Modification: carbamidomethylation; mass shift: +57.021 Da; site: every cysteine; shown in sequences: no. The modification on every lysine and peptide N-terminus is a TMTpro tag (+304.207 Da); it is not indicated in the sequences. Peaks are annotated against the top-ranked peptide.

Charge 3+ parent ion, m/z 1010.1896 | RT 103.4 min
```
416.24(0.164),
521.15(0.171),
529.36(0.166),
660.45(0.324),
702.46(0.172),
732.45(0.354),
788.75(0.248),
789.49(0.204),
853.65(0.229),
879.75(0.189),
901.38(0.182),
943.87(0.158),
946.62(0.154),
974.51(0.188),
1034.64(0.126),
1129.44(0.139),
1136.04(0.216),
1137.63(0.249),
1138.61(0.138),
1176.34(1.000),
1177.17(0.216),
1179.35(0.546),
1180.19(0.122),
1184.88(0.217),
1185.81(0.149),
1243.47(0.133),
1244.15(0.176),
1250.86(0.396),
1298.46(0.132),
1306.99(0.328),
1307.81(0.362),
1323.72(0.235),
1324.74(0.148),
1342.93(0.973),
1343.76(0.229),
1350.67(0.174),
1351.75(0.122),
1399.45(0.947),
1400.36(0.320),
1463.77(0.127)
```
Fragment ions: y4 416.24; y5 +L 529.36; y6 +M 660.45; y9 +NTV 974.51; y10 +Y 1137.63; y12 +GE 1323.72; b4 702.46; b5 +S 789.49; b10 1350.67; b11 +I 1463.77; b11++ 732.45; b12++ +I 788.75; b13++ +E 853.65; b15++ +GE 946.62; b18++ +YNT 1136.04; b20++ +VM 1250.86; b21++ +L 1306.99; b22++ +A 1342.93; b23++ +I 1399.45; b19-H2O++ 1176.34; y10 isotope 1138.61; y12 isotope 1324.74; b10 isotope 1351.75
Peptide candidates: {"VVAQSTN(deam)SEEIIEGEYNTVMLAIGR": "80%", "anything else": "20%"}

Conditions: Source organism: Homo sapiens. Experimental condition: material: retina (macular punch inferior to fovea); mixed in multiplex: post-mortem interval 12 h and 18 h, 7 donors; fraction: high pH fraction 22% acetonitrile. The protease here was trypsin. Acquisition: CID on Orbitrap Eclipse. Fragments were measured at unit resolution, so match them within 0.5 m/z.